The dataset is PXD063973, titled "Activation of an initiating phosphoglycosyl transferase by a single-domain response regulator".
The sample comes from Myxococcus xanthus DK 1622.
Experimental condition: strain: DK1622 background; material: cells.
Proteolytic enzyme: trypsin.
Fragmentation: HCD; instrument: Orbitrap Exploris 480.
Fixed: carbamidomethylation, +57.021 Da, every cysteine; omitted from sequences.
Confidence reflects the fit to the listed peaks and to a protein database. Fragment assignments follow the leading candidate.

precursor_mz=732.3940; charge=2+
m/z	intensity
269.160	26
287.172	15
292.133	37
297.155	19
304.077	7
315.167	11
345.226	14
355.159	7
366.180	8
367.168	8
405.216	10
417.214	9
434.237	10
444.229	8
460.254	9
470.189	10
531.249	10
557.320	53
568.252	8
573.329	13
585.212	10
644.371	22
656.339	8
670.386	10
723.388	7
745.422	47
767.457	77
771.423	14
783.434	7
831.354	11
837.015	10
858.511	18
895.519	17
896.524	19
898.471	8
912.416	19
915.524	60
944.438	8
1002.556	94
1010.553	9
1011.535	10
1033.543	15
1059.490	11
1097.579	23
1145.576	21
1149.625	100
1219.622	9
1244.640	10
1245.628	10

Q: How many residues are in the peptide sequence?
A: Residue count: 15.

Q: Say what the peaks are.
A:
mz,ion
1149.625,y11+
1002.556,y10+
915.524,y9+
745.422,y7+
644.371,y6+
297.155,b4-H2O+
858.511,y8+
287.172,a4+
345.226,y3+
573.329,y5+
315.167,b4+
531.249,b6-H2O+
405.216,int(FSGL)
460.254,y4+
444.229,b5-H2O+
723.388,p-H2O++

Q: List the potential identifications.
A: AGSVFSGLTALDLGR (99%)
Probable second peptide in the scan: AFFSDQPIPWVR/2 at m/z 731.88, with b3+ 366.180, y4+ 557.320, y6+ 767.457, y7+ 895.519, y9+ 1097.579, y10+ 1244.640